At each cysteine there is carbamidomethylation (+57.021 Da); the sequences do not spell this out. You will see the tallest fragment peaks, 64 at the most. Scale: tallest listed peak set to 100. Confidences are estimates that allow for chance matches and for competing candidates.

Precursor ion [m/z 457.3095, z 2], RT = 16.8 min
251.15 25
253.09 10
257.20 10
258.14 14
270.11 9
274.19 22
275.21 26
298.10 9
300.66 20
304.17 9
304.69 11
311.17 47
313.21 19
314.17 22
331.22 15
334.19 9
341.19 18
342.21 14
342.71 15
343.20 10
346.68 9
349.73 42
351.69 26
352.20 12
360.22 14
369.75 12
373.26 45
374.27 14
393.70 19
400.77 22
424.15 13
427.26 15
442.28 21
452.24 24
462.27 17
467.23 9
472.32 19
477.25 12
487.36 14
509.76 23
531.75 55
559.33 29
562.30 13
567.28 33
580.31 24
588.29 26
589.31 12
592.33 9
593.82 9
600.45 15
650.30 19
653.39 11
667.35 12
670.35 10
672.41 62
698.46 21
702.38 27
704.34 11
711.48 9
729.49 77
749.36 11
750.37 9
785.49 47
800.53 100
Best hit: IAELLVKK, probability 99%
Calculated monoisotopic mass: 912.6008 Da
Precursor error: +4.0 ppm
Share of listed intensity explained: 24%
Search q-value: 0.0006
Source protein: Antifreeze protein (MXAN_5582, Q1D0V2)
Protein positions: 171-178
Protein's organism: Myxococcus xanthus
Observed mass: 912.604 Da
Fragment ions:
257.20 y2-18
275.21 y2
314.17 b3
374.27 y3
400.77 y7(2+)
427.26 b4
487.36 y4
600.45 y5
711.48 y6-18
729.49 y6
800.53 y7

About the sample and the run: Taxonomy: Myxococcus xanthus DK 1622. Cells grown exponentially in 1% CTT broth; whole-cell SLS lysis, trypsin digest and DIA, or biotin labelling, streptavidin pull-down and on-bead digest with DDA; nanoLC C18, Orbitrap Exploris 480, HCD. Conditions of this sample: strain: DK1622 background; material: cells. Protein digestion was performed with trypsin. MS instrument: Orbitrap Exploris 480 | fragmentation: HCD.